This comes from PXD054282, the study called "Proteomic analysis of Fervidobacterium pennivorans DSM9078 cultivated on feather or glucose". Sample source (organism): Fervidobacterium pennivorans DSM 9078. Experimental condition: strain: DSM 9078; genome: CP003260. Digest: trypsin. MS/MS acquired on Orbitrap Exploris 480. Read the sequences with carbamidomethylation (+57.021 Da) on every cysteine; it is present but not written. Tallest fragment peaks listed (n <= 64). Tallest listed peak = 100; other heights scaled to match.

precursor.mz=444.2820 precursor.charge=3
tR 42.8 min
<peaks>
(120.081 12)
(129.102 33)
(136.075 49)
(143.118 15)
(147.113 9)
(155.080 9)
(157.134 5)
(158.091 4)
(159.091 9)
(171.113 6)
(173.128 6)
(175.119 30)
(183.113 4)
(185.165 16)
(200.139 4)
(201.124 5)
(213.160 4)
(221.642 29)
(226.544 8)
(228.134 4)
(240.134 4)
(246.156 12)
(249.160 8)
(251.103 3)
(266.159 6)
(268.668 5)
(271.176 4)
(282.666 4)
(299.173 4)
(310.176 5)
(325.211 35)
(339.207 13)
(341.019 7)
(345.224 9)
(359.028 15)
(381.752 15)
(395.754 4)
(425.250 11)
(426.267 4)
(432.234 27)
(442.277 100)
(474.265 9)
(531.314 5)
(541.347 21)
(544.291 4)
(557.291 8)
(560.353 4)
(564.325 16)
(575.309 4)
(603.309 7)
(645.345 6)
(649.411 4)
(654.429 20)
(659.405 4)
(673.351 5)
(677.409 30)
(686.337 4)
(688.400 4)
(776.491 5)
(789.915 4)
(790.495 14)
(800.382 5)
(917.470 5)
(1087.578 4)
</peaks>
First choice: HKIGGAILVPGIR
P(correct): 99%
Alternative assignments: none
Formula: C61H107N19O14
Theoretical neutral mass: 1329.8245 Da
Precursor mass error: -0.2 ppm
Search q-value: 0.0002
Protein match: Orotidine 5'-phosphate decarboxylase (Ferpe_0841, H9UBR4)
Species: Fervidobacterium pennivorans
Precursor neutral mass: 1329.824 Da
Fragment ions: 143.118 (int(IG-CO)) | 155.080 (int(PG)) | 158.091 (y1-NH3) | 171.113 (int(IG)) | 175.119 (y1) | 185.165 (int(LV-CO)) | 213.160 (int(LV)) | 221.642 (y4²⁺) | 228.134 (int(IGG)) | 266.159 (b2) | 271.176 (y5²⁺) | 282.666 (b6²⁺) | 299.173 (int(IGGA)) | 339.207 (b7²⁺) | 345.224 (y3) | 395.754 (b8²⁺) | 425.250 (y4-NH3) | 442.277 (y4) | 541.347 (y5) | 564.325 (b6) | 649.411 (a7) | 654.429 (y6) | 677.409 (b7) | 790.495 (b8)